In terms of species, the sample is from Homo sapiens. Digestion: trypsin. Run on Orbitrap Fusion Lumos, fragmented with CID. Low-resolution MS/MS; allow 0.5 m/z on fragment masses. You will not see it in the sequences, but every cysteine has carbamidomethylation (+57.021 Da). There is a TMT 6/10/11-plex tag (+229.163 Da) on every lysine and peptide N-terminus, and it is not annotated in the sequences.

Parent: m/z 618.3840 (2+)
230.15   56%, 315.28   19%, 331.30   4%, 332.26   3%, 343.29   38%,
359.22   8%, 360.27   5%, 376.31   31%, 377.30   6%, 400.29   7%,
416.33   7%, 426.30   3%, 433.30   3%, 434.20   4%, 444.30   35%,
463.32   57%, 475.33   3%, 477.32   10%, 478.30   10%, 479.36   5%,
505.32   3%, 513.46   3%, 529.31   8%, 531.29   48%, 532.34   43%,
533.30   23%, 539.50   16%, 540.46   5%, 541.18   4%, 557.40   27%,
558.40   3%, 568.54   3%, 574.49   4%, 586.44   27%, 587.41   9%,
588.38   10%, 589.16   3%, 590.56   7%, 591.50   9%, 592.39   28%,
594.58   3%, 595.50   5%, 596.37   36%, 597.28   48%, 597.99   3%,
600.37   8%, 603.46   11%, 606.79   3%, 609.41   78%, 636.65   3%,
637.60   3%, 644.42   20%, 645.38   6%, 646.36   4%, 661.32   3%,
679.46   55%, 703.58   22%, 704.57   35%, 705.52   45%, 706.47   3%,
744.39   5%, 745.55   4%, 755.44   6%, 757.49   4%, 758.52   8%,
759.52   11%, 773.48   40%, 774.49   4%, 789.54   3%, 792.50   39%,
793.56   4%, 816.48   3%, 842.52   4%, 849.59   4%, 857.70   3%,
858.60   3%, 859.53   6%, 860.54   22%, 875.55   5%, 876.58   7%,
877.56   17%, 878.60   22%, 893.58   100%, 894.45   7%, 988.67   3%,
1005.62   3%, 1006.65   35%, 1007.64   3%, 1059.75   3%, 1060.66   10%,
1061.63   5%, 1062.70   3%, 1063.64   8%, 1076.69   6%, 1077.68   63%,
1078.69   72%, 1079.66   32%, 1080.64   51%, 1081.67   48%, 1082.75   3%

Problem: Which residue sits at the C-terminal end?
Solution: Lysine, K.

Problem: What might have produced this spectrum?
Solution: LTLSESK (99%)

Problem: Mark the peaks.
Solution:
y1	376.31
y2	463.32
y3	592.39
y4	679.46
y5	792.50
y6	893.58
b1	343.29
b2	444.30
b3	557.40
b4	644.42
b5	773.48
b6	860.54
y4-18	661.32
y6-18	875.55
y6-17	876.58
b2-18	426.30
b3-18	539.50
b5-18	755.44
b6-18	842.52
a1	315.28
a2	416.33
a3	529.31
precursor-18(2+)	609.41
y1 isotope	377.30
b3-18 isotope	540.46
b3 isotope	558.40
b4 isotope	645.38
y5 isotope	793.56
y6 isotope	894.45

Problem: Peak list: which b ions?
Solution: b1, b2, b3, b4, b5 and b6.